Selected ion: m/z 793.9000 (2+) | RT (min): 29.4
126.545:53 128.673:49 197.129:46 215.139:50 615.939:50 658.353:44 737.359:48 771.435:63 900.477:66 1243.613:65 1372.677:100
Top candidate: LTEDDLELYGKYK
Reliability: high
Monoisotopic mass: 1585.7876 Da | Error: -1.3 ppm | Bonds covered: 6 of 12 | Specificity: one end was not made by the enzyme | Order taken from the database: D4-L6, Y9-K13
What each peak is: y5 at 658.353; y6 at 771.435; y7 at 900.477; y10 at 1243.613; y12^2 at 737.359; b2 at 215.139; b2-18 at 197.129

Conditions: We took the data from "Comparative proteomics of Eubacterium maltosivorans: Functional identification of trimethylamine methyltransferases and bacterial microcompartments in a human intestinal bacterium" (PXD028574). Source species: Eubacterium maltosivorans. Sample details: material: cells; medium: basal medium with 2.5 g/L peptone and 2.5 g/L yeast extract; treatment: choline; dose: 20 mM; time: late exponential phase. The enzyme used for digestion was trypsin. Fragmentation: HCD; instrument: Orbitrap Exploris 480.